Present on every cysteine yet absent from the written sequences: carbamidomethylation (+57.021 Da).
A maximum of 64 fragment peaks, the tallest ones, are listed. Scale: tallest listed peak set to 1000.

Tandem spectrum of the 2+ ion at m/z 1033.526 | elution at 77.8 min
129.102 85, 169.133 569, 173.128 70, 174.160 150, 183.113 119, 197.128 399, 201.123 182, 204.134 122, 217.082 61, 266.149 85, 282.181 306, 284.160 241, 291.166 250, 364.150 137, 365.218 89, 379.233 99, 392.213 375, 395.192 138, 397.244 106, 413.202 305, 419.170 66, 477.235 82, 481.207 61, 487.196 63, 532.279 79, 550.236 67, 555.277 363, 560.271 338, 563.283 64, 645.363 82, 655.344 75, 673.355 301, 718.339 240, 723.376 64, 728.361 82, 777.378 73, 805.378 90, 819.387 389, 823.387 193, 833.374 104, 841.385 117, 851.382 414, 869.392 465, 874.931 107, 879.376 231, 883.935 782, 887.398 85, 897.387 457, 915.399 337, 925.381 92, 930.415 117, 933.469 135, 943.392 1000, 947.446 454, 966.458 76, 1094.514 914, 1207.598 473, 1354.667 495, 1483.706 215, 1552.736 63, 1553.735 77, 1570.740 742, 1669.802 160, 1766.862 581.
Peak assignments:
204.13: y2
291.17: y3
392.21: y4
555.28: y5
718.34: y6
819.39: y7
947.45: y8
1094.51: y9
1207.60: y10
1354.67: y11
1483.71: y12
1570.74: y13
1669.80: y14
1766.86: y15
883.94: y15++
933.47: y16++
201.12: b2
397.24: b4
129.10: y1-H2O
930.42: y8-NH3
1552.74: y13-H2O
874.93: y15-H2O++
183.11: b2-H2O
282.18: b3-H2O
379.23: b4-H2O
173.13: a2
169.13: int(VP-CO)
197.13: int(VP)
217.08: int(SE)
266.15: int(SVP-H2O)
284.16: int(SVP)
364.15: int(SEF)
413.20: int(PVSE)
477.24: int(SEFL)
560.27: int(PVSEF)
673.36: int(PVSEFL)
1553.74: y13-H2O 13C
Peptide call: ISVPVSEFLFQTYYTSGK
Confidence: 0.99
Modifications: none | Share of listed intensity explained: 69% | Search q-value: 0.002 | From protein: Secreted aspartic protease 5 (SAP5, P43094) | Organism: Candida albicans | Order not shown by the fragments: I1-S2, G17-K18

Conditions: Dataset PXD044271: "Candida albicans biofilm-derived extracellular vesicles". Sample from Candida albicans. Recorded for this sample: strain: SC5314; material: biofilm-derived extracellular vesicles; medium: RPMI 1640 with HEPES; time: 48 h biofilm growth. The enzyme used for digestion was trypsin. Instrument used: Q Exactive HF.